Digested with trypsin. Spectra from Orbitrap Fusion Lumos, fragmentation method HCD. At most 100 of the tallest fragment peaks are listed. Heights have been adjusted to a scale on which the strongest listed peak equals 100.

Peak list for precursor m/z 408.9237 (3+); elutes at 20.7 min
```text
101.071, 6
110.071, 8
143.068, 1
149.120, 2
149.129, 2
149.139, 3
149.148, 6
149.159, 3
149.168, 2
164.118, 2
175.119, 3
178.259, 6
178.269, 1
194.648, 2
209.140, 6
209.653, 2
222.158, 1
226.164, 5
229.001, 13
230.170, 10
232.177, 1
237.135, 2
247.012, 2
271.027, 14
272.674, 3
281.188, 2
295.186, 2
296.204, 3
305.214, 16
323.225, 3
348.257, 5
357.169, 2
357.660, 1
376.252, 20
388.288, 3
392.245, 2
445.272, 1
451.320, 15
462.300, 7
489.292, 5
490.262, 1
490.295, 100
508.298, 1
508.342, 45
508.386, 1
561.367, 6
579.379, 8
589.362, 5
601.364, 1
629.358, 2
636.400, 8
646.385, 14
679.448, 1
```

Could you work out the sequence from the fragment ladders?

Converting the precursor at m/z 408.9237 (3+) to neutral mass gives 1223.749 Da.

Here is the y series, read from the C-terminus and starting from water plus a proton (19.018):
y1 451.320: +432.302 = K(+304.21)
y2 508.342: +57.022 = G
y3 579.379: +71.037 = A
y4 636.400: +57.021 = G
MH+ - last y ion: 588.36 = a mass that would fit Q + R, after taking off the terminal +304.21

Take a proton (1.007) as the start and read the b series from the N-terminus:
b1 376.252: +375.245 = A with the terminal +304.21
b2 490.295: +114.043 = N
b3 589.362: +99.067 = V
b4 646.385: +57.023 = G
Mass difference, last b ion to MH+ minus H2O: 560.36 = a mass that would fit K(+304.21) + Q

Match: [TMTpro]-ANVGAGK[TMTpro], calculated mass 1223.748 Da.

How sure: 0.99
Marked peaks: y_1++ (226.164); tag ion (305.214); a_1 (348.257); b_1 (376.252); y_1 (451.320); a_2 (462.300); b_2 (490.295); y_2 (508.342); a_3 (561.367); y_3 (579.379); b_3 (589.362); b_4-NH3 (629.358); y_4 (636.400); b_4 (646.385)